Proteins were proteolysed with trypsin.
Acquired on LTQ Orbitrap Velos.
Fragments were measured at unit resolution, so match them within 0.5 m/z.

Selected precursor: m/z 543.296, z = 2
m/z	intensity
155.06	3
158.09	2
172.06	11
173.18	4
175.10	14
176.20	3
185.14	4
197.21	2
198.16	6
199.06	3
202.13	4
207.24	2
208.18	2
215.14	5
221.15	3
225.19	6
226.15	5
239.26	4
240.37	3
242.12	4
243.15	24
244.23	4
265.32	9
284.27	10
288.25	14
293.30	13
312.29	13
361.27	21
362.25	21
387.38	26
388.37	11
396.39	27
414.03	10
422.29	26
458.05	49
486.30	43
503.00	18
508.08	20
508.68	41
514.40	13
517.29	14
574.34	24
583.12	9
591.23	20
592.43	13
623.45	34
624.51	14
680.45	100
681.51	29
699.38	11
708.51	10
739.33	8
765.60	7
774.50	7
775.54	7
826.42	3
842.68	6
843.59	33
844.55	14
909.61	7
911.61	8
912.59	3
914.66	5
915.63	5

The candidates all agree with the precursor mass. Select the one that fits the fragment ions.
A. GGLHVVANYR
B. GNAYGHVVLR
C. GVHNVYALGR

Answer: B (GNAYGHVVLR).

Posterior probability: 0.99
Peak labels:
155.06,b2-NH3+
158.09,y1-NH3+
172.06,b2+
175.10,y1+
215.14,a3+
225.19,b3-H2O+
243.15,b3+
288.25,y2+
312.29,y5++
387.38,y3+
422.29,y7++
458.05,y8++
486.30,y4+
623.45,y5+
624.51,y5+ M+1
680.45,y6+
681.51,y6+ M+1
699.38,b7+
826.42,y7-NH3+
843.59,y7+
844.55,y7+ M+1
911.61,b9+
912.59,b9+ M+1
914.66,y8+